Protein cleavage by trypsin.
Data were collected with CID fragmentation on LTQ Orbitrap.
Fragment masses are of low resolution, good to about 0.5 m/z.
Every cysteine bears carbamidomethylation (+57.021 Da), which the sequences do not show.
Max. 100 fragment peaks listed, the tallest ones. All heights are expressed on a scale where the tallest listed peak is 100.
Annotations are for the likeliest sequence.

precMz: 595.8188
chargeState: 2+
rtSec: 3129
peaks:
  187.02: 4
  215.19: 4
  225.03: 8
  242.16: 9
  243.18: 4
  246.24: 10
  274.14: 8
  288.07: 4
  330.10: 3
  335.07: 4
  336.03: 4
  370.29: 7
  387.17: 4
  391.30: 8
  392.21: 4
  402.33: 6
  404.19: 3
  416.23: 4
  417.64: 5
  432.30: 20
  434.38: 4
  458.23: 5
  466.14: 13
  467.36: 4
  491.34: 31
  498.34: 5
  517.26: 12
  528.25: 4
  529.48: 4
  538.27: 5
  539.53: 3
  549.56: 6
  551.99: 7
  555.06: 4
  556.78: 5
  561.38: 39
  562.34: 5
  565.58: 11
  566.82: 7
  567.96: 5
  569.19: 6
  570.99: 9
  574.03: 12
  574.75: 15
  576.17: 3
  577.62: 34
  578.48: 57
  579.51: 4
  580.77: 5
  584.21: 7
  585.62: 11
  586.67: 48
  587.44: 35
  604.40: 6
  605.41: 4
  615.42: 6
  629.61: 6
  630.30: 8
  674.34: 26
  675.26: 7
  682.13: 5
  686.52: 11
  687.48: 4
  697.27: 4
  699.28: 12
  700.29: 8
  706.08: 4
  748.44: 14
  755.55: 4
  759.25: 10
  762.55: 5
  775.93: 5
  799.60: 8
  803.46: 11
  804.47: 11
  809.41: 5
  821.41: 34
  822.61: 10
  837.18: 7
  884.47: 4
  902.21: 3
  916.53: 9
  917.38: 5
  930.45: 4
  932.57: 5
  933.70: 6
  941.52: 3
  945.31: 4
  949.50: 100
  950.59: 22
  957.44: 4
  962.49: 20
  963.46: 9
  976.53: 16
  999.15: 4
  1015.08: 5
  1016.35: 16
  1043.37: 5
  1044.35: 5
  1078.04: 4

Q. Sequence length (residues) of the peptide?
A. A total of 9 residues.

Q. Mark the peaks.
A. 246.24 is y2, 432.30 is y3, 561.38 is y4, 674.34 is y5, 821.41 is y6, 949.50 is y7, 242.16 is b2, 370.29 is b3, 517.26 is b4, 630.30 is b5, 759.25 is b6, 803.46 is y6-H2O, 804.47 is y6-NH3, 225.03 is b2-NH3, 586.67 is precursor-H2O^2, 562.34 is y4+i, 675.26 is y5+i, 822.61 is y6+i, 950.59 is y7+i

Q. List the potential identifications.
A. LQQFLEWAR
Confidence: 99%